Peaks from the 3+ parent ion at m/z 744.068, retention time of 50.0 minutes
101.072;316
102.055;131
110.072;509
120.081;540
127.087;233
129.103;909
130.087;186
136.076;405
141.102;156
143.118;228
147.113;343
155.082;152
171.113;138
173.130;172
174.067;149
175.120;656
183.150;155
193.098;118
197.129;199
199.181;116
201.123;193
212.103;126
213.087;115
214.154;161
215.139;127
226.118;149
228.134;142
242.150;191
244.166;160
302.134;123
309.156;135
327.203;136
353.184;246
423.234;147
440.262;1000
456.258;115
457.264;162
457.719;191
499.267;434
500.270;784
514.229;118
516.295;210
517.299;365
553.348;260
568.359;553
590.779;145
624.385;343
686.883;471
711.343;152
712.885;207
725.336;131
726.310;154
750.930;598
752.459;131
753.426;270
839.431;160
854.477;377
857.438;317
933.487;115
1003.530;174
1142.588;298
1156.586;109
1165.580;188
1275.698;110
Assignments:
- y1, 175.120
- y4, 440.262
- y5, 553.348
- y6, 624.385
- y7, 753.426
- y8, 854.477
- y13, 1275.698
- y14++, 686.883
- b7, 857.438
- b11, 1165.580
- y4-NH3, 423.234
- b7-H2O, 839.431
- internal PGG, 212.103
- internal TEA, 302.134
- internal PPGG, 309.156
- internal TPPG, 353.184
- immonium Q, 101.072
- immonium E, 102.055
Matches:
* KQLQEETPPGGPLTEALPPAR at M+1	0.90
Modifications: none | Formula: C98H161N27O32 | Calculated monoisotopic mass: 2228.1801 Da | Explained intensity: 32% | Bonds covered: 9 of 20 | Protein match: NADH dehydrogenase [ubiquinone] 1 beta subcomplex subunit 9 (NDUFB9, Q9Y6M9) | Residues: 138-158 | Organism: Homo sapiens | Measured neutral mass: 2229.182 Da (M+1 peak) | Residues the ladder does not order: K1-T7, P9-G11, P12-L13, P18-A20

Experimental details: Source organism: Homo sapiens. Recorded for this sample: material: liver tissue; method: LC-MS/MS, Q Exactive HF. Fragmentation method: HCD.